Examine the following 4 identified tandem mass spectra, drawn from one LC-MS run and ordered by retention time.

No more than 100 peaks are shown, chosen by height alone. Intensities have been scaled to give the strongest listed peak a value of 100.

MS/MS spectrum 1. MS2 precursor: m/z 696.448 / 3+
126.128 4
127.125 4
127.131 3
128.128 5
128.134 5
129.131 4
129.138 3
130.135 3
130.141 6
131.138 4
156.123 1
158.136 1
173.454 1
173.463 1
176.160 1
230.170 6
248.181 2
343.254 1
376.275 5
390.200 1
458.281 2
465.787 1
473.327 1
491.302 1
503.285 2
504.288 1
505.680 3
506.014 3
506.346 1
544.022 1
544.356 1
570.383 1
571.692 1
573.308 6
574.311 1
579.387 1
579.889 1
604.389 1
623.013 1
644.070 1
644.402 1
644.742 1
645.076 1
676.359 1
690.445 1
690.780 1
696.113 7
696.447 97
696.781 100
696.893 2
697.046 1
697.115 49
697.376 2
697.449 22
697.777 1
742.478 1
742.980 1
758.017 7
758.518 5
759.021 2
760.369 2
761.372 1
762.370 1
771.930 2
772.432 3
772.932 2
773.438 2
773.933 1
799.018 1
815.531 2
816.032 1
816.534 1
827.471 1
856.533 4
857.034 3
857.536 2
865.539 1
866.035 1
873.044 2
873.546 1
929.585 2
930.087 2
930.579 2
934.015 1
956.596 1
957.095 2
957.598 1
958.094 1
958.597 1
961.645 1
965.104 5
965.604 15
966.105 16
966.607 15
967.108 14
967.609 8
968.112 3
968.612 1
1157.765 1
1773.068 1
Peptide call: (tmt)-IDDK(tmt)PVK(tmt)IDK(tmt) (0.99)
Modified residues: a TMT 6/10/11-plex tag on the N-terminus, a TMT 6/10/11-plex tag on K4, a TMT 6/10/11-plex tag on K7 and a TMT 6/10/11-plex tag on K10; Calculated monoisotopic mass: 2086.3173 Da; Matched intensity: 74%; Bond coverage: 8 of 9; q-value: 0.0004
Peak assignments: 126.128 -> tag reporter, 127.125 -> tag reporter, 127.131 -> tag reporter, 128.128 -> tag reporter, 128.134 -> tag reporter, 129.131 -> tag reporter, 129.138 -> tag reporter, 130.135 -> tag reporter, 130.141 -> tag reporter, 131.138 -> tag reporter, 230.170 -> whole tag, 343.254 -> b1, 376.275 -> y1, 458.281 -> b2, 465.787 -> b4++, 491.302 -> y2, 505.680 -> y7+++, 506.014 -> y7+++ 13C, 506.346 -> y7+++ 13C2, 544.022 -> y8+++, 544.356 -> y8+++ 13C, 570.383 -> y6-H2O++, 573.308 -> b3, 574.311 -> b3 13C, 579.387 -> y6++, 579.889 -> y6++ 13C, 604.389 -> y3, 690.445 -> precursor-H2O+++, 690.780 -> precursor-H2O+++ 13C, 696.447 -> precursor+++, 696.781 -> precursor+++ 13C, 697.115 -> precursor+++ 13C2, 697.449 -> precursor+++ 13C3, 742.478 -> b7++, 742.980 -> b7++ 13C, 758.017 -> y7++, 758.518 -> y7++ 13C, 759.021 -> y7++ 13C2, 799.018 -> b8++, 815.531 -> y8++, 816.032 -> y8++ 13C, 816.534 -> y8++ 13C2, 856.533 -> b9++, 857.034 -> b9++ 13C, 857.536 -> b9++ 13C2, 873.044 -> y9++, 873.546 -> y9++ 13C, 961.645 -> y4, 1157.765 -> y6

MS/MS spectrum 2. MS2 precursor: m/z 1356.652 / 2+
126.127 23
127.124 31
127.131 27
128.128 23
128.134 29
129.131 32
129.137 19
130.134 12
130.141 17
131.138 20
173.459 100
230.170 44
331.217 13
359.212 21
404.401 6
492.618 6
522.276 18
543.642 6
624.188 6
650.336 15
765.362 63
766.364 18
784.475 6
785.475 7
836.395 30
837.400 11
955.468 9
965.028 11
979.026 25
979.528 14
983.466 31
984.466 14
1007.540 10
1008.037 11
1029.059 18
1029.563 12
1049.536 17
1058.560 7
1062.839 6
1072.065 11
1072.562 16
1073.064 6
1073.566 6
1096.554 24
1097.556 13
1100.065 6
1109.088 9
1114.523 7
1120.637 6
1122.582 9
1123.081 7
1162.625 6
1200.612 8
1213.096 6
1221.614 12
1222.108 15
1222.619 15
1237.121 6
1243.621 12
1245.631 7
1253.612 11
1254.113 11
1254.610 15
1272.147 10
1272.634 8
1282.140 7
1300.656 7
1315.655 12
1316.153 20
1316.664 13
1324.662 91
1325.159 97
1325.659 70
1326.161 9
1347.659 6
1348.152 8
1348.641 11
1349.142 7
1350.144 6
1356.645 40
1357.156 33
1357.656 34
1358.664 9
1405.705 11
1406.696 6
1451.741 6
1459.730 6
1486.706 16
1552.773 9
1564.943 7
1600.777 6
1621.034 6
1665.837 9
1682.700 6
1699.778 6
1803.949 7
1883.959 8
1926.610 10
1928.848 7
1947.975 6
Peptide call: (tmt)-EYQDAFLFNELK(tmt)GETM(ox)DTS (0.90)
Modified residues: a TMT 6/10/11-plex tag on the N-terminus, a TMT 6/10/11-plex tag on K12 and oxidation on M16; Calculated monoisotopic mass: 2711.3042 Da; Matched intensity: 65%; Bond coverage: 14 of 18; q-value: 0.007
Peak assignments: 126.127 -> tag reporter, 127.124 -> tag reporter, 127.131 -> tag reporter, 128.128 -> tag reporter, 128.134 -> tag reporter, 129.131 -> tag reporter, 129.137 -> tag reporter, 130.134 -> tag reporter, 130.141 -> tag reporter, 131.138 -> tag reporter, 230.170 -> whole tag, 331.217 -> a1, 359.212 -> b1, 522.276 -> b2, 650.336 -> b3, 765.362 -> b4, 766.364 -> b4 13C, 836.395 -> b5, 837.400 -> b5 13C, 955.468 -> a6, 979.026 -> b12++, 979.528 -> b12++ 13C, 983.466 -> b6, 984.466 -> b6 13C, 1007.540 -> b13++, 1008.037 -> b13++ 13C, 1049.536 -> y8-CH4SO, 1072.065 -> b14++, 1072.562 -> b14++ 13C, 1073.064 -> b14++ 13C2, 1073.566 -> b14++ 13C3, 1096.554 -> b7, 1097.556 -> b7 13C, 1122.582 -> b15++, 1123.081 -> b15++ 13C, 1243.621 -> b8, 1253.612 -> b17++, 1254.113 -> b17++ 13C, 1254.610 -> b17++ 13C2, 1324.662 -> precursor-CH4SO++, 1325.159 -> precursor-CH4SO++ 13C, 1325.659 -> precursor-CH4SO++ 13C2, 1326.161 -> precursor-CH4SO++ 13C3, 1347.659 -> precursor-H2O++, 1348.152 -> precursor-H2O++ 13C, 1405.705 -> y11-CH4SO, 1406.696 -> y11-CH4SO 13C, 1486.706 -> b10, 1552.773 -> y12-CH4SO, 1883.959 -> y15-CH4SO, 1947.975 -> y15

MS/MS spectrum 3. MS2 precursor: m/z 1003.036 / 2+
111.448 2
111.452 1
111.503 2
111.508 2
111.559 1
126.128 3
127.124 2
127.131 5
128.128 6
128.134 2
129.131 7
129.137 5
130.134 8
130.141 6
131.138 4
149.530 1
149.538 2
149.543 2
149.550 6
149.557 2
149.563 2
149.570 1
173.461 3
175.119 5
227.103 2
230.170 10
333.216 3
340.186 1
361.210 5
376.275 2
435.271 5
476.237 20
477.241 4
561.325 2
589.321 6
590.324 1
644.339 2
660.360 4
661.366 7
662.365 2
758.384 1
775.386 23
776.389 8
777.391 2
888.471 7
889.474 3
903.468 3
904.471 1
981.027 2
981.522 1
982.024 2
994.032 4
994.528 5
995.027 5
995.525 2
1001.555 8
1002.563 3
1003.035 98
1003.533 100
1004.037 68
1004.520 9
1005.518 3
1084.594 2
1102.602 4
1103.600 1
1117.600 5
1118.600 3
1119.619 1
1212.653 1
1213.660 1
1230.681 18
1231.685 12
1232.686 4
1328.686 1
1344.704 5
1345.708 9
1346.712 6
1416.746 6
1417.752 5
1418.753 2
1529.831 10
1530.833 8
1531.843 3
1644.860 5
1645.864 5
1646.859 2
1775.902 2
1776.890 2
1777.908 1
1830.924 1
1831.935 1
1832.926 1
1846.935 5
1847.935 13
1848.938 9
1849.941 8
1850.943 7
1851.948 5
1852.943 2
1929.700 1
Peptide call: (tmt)-MDLADLLTQNPELFR (0.99)
Modified residues: a TMT 6/10/11-plex tag on the N-terminus; Calculated monoisotopic mass: 2004.0553 Da; Matched intensity: 78%; Bond coverage: 10 of 14; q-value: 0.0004
Peak assignments: 126.128 -> tag reporter, 127.124 -> tag reporter, 127.131 -> tag reporter, 128.128 -> tag reporter, 128.134 -> tag reporter, 129.131 -> tag reporter, 129.137 -> tag reporter, 130.134 -> tag reporter, 130.141 -> tag reporter, 131.138 -> tag reporter, 175.119 -> y1, 227.103 -> int PE, 230.170 -> whole tag, 333.216 -> a1, 340.186 -> int PEL, 361.210 -> b1, 435.271 -> y3, 476.237 -> b2, 477.241 -> b2 13C, 561.325 -> a3, 589.321 -> b3, 590.324 -> b3 13C, 644.339 -> y5-NH3, 660.360 -> b4, 661.366 -> y5, 662.365 -> y5 13C, 758.384 -> y6-NH3, 775.386 -> b5, 776.389 -> b5 13C, 777.391 -> b5 13C2, 888.471 -> b6, 889.474 -> b6 13C, 903.468 -> y7, 904.471 -> y7 13C, 994.032 -> precursor-H2O++, 994.528 -> precursor-NH3++, 995.027 -> precursor-NH3++ 13C, 995.525 -> precursor-NH3++ 13C2, 1003.035 -> precursor++, 1003.533 -> precursor++ 13C, 1004.037 -> precursor++ 13C2, 1084.594 -> b8-H2O, 1102.602 -> b8, 1103.600 -> b8 13C, 1117.600 -> y9, 1118.600 -> y9 13C, 1212.653 -> b9-H2O, 1213.660 -> b9-H2O 13C, 1328.686 -> y11-NH3, 1344.704 -> b10, 1345.708 -> y11, 1346.712 -> y11 13C, 1416.746 -> y12, 1417.752 -> y12 13C, 1418.753 -> y12 13C2, 1529.831 -> y13, 1530.833 -> y13 13C, 1531.843 -> y13 13C2, 1644.860 -> y14, 1645.864 -> y14 13C, 1646.859 -> y14 13C2

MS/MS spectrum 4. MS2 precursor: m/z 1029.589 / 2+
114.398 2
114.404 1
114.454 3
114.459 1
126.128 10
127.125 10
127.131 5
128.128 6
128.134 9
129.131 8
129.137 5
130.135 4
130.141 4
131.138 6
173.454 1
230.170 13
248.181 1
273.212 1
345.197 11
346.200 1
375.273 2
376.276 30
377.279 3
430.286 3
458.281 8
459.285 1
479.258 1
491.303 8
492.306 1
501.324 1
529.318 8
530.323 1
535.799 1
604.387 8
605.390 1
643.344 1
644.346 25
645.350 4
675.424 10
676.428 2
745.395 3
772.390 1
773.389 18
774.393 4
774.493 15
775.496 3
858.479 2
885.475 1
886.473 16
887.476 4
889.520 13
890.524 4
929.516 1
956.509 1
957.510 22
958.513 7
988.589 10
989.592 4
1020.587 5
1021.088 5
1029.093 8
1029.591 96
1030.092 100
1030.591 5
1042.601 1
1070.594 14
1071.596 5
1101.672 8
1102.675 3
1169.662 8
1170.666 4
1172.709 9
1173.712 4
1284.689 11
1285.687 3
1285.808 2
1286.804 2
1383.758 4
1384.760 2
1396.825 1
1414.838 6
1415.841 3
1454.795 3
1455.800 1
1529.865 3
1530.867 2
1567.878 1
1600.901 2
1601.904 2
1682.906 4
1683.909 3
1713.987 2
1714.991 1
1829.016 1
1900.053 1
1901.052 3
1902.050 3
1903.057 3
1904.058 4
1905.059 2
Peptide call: (tmt)-DLADELALVDVALDK(tmt) (0.99)
Modified residues: a TMT 6/10/11-plex tag on the N-terminus and a TMT 6/10/11-plex tag on K15; Calculated monoisotopic mass: 2057.1662 Da; Matched intensity: 93%; Bond coverage: 14 of 14; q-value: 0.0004
Peak assignments: 126.128 -> tag reporter, 127.125 -> tag reporter, 127.131 -> tag reporter, 128.128 -> tag reporter, 128.134 -> tag reporter, 129.131 -> tag reporter, 129.137 -> tag reporter, 130.135 -> tag reporter, 130.141 -> tag reporter, 131.138 -> tag reporter, 230.170 -> whole tag, 345.197 -> b1, 346.200 -> b1 13C, 376.276 -> y1, 377.279 -> y1 13C, 430.286 -> a2, 458.281 -> b2, 459.285 -> b2 13C, 491.303 -> y2, 492.306 -> y2 13C, 501.324 -> a3, 529.318 -> b3, 530.323 -> b3 13C, 604.387 -> y3, 605.390 -> y3 13C, 644.346 -> b4, 645.350 -> b4 13C, 675.424 -> y4, 676.428 -> y4 13C, 745.395 -> a5, 773.389 -> b5, 774.393 -> b5 13C, 774.493 -> y5, 775.496 -> y5 13C, 858.479 -> a6, 886.473 -> b6, 887.476 -> b6 13C, 889.520 -> y6, 890.524 -> y6 13C, 929.516 -> a7, 957.510 -> b7, 958.513 -> b7 13C, 988.589 -> y7, 989.592 -> y7 13C, 1020.587 -> precursor-H2O++, 1021.088 -> precursor-H2O++ 13C, 1029.591 -> precursor++, 1030.092 -> precursor++ 13C, 1030.591 -> precursor++ 13C2, 1042.601 -> a8, 1070.594 -> b8, 1071.596 -> b8 13C, 1101.672 -> y8, 1102.675 -> y8 13C, 1169.662 -> b9, 1170.666 -> b9 13C, 1172.709 -> y9, 1173.712 -> y9 13C, 1284.689 -> b10, 1285.687 -> b10 13C, 1383.758 -> b11, 1384.760 -> b11 13C, 1396.825 -> y11-H2O, 1414.838 -> y11, 1415.841 -> y11 13C, 1454.795 -> b12, 1455.800 -> b12 13C, 1529.865 -> y12, 1530.867 -> y12 13C, 1567.878 -> b13, 1600.901 -> y13, 1601.904 -> y13 13C, 1682.906 -> b14, 1683.909 -> b14 13C, 1713.987 -> y14, 1714.991 -> y14 13C

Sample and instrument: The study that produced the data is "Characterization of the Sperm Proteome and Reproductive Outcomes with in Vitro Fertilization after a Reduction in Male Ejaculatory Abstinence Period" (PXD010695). The sample derives from Homo sapiens. Experimental condition: material: sperm from semen; clinical group: normal. Proteolytic enzyme: trypsin. Mass spectrometer: Orbitrap Fusion. Fragmentation method: HCD.